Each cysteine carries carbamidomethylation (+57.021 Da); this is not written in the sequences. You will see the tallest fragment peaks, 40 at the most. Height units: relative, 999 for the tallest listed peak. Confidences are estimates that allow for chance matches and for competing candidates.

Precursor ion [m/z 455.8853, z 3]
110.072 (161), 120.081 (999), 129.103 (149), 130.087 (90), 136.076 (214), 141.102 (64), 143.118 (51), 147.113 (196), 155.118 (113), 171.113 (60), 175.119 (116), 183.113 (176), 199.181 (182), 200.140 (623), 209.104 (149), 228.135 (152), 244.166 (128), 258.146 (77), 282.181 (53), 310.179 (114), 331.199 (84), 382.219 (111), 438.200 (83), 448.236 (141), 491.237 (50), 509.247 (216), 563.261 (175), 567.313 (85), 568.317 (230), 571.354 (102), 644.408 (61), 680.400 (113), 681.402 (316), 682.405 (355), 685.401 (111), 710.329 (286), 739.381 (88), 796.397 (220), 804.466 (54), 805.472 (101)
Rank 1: HATQAFFDCLR
Posterior probability: 0.99
Modifications: only the fixed ones
Elemental formula: C60H88N18O17S
Monoisotopic mass: 1364.6296 Da
Error: +3.3 ppm
Explained intensity: 33%
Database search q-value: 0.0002
Protein: Dehydrogenase/reductase SDR family member 7B (Dhrs7b, Q99J47)
Position in protein: 210-220
Stretches of unproven order: H1-A2, T3-A5, C9-L10
Identified fragments:
175.12  y1 +R
448.24  y3 +CL
563.26  y4 +D
710.33  y5 +F
209.10  b2 +HA
509.25  b5 +TQA
491.24  b5-H2O
110.07  immonium H
120.08  immonium F

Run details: The sample was taken from Mus musculus. Ten commonly used mouse syngeneic tumor models were characterised by proteomics, alongside genomics and transcriptomics, to compare them with human tumors for immuno-oncology model selection. Cells grown in vitro and tumors grown in immunocompetent strain-matched mice were split into membrane-enriched and soluble fractions. These runs are membrane fractions, one per model. Sample conditions: strain: RENCA; tumor type: renal cancer; extract: membrane-enriched fraction. For digestion, trypsin was used. Instrument: Q Exactive, HCD.